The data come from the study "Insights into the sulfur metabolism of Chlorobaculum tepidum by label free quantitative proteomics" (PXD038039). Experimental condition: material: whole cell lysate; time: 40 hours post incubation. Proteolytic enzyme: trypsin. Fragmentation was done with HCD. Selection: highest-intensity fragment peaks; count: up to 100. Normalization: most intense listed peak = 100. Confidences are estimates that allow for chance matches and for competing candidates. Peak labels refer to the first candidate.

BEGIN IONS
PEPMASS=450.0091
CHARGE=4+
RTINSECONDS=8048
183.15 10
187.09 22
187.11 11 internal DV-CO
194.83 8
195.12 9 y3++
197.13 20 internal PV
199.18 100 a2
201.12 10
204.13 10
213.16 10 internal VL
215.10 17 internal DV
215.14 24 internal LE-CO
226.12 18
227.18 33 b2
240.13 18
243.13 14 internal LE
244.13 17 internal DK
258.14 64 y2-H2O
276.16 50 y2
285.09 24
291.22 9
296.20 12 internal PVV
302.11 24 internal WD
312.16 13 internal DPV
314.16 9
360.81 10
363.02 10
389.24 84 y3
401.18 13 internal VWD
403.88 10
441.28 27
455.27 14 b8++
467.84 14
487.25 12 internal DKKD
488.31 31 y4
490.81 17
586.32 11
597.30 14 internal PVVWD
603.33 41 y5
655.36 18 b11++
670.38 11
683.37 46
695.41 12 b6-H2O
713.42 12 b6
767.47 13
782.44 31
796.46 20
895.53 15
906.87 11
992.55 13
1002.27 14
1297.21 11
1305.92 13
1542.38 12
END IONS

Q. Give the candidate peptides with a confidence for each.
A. LIDKKDPVVWDVLEK
Chance of being right: 99%

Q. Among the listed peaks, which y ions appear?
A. y2, y3, y4 and y5.